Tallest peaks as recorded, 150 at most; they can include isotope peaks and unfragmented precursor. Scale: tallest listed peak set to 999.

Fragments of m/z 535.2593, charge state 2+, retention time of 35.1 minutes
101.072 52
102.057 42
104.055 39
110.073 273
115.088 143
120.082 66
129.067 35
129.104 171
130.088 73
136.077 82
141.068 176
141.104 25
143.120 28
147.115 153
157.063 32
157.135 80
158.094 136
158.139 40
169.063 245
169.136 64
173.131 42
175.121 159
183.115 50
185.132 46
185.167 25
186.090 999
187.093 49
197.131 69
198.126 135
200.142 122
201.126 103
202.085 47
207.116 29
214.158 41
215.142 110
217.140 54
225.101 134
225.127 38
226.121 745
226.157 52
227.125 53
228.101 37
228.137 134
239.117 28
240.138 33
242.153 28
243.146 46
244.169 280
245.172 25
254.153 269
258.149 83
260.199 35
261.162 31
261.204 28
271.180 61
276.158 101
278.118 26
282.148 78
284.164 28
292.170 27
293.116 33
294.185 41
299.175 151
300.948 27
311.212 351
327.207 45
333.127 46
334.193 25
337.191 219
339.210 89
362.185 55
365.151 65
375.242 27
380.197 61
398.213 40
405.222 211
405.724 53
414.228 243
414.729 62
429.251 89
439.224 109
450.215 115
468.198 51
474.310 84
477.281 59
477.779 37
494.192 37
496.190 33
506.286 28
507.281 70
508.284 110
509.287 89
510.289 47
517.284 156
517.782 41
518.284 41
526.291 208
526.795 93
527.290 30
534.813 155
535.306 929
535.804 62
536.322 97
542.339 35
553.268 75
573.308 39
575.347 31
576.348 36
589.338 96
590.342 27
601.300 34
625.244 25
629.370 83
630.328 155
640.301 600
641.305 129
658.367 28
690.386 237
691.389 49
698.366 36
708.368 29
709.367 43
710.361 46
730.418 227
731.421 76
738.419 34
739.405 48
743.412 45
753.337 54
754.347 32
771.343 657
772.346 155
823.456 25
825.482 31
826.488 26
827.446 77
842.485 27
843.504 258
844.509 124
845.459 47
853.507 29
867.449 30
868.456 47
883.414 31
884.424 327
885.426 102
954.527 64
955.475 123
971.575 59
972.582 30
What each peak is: 102.057 imm E, 104.055 imm M, 129.104 y1-18, 130.088 y1-17, 136.077 imm Y, 147.115 y1, 158.094 a2, 169.063 b2-17, 186.090 b2, 187.093 b2 iso1, 258.149 y2-18, 271.180 a3, 276.158 y2, 282.148 b3-17, 299.175 b3, 333.127 internal MSN, 365.151 internal SNY, 439.224 y3, 494.192 internal SNYE, 496.190 internal MSNY, 553.268 y4, 640.301 y5, 641.305 y5 iso1, 753.337 y6-18, 754.347 y6-18 iso1, 771.343 y6, 772.346 y6 iso1, 884.424 y7, 885.426 y7 iso1
Ranked matches:
- ANIMSNYEK | 99%
Calculated monoisotopic mass: 1068.4910 Da
Precursor mass error: +12.2 ppm
Explained intensity: 31%
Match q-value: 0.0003
Order not fixed by the main ion series: A1-N2
Apparently also in the isolation window: ELHTDVSLR (2+, m/z 535.29): 175.121 y1, 375.242 y3, 380.197 b3, 474.310 y4, 589.338 y5, 690.386 y6, 827.446 y7

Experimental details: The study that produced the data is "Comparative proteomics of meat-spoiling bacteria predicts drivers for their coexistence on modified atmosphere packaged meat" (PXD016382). Sample details: material: bacterial cells; medium: meat simulation medium; time: exponential growth phase. Proteins were cut into peptides with trypsin. Instrument: Q Exactive HF-X, HCD.